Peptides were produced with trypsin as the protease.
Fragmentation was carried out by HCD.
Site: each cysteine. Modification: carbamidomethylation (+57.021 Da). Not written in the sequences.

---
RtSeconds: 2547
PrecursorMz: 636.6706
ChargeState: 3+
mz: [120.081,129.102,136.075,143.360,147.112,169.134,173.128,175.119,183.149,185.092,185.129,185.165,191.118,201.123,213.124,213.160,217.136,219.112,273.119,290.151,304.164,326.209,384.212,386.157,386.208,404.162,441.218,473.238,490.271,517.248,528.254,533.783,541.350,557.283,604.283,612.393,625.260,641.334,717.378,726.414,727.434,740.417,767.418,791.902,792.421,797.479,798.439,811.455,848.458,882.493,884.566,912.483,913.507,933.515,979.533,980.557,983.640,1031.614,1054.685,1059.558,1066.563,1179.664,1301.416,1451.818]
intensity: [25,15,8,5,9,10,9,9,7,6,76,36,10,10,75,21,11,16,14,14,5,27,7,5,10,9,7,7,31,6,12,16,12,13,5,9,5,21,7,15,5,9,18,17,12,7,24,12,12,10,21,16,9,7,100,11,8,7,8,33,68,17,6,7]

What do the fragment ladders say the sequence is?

Precursor m/z 636.6706 at 3+ works out to 1906.990 Da neutral mass.

In the y series, reading runs from the C-terminus and begins at water plus a proton (19.018):
y1 175.119: +156.101 = R
y2 304.164: +129.045 = E
y3 441.218: +137.054 = H
y4 528.254: +87.036 = S
y5 641.334: +113.080 = L/I
y6 740.417: +99.083 = V
y7 811.455: +71.038 = A
y8 882.493: +71.038 = A
y9 979.533: +97.040 = P
y10 1066.563: +87.030 = S
y11 1179.664: +113.101 = L/I
Whole peptide (MH+) minus the last y ion: 728.33 = residues not identified by this step

b series from the N-terminal end, starting value H+ (1.007):
b(n) 213.124: +212.117 = residues not identified by this step
b(n) 326.209: +113.085 = L/I

From b 326.209, y 1179.664 and the neutral mass: 403.13 = residues not identified by this step

The steps fix [gap 212.117]L[gap 403.13]LSPAAVLSHER, where a mass stands for residues that they leave open. Read L as L or I.

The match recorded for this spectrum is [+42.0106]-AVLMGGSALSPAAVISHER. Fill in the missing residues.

The gap of 212.117 is [+42.0106]-AV, calculated 212.116.
The gap of 403.13 is MGGSA, calculated 403.153.
Total: 1906.993 Da calculated, 1906.990 Da from the precursor.

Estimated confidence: almost certain, 99%
Explained peaks: 173.128 = int. LS-CO, 175.119 = y1, 185.092 = int. SP, 185.129 = a2, 185.165 = int. VL-CO, 201.123 = int. LS, 213.124 = b2, 213.160 = int. VL, 273.119 = int. GGSA, 304.164 = y2, 326.209 = b3, 441.218 = y3, 490.271 = y9++, 528.254 = y4, 533.783 = y10++, 641.334 = y5, 717.378 = y15-H2O++, 740.417 = y6, 791.902 = y16++, 811.455 = y7, 848.458 = y17++, 882.493 = y8, 979.533 = y9, 1066.563 = y10, 1179.664 = y11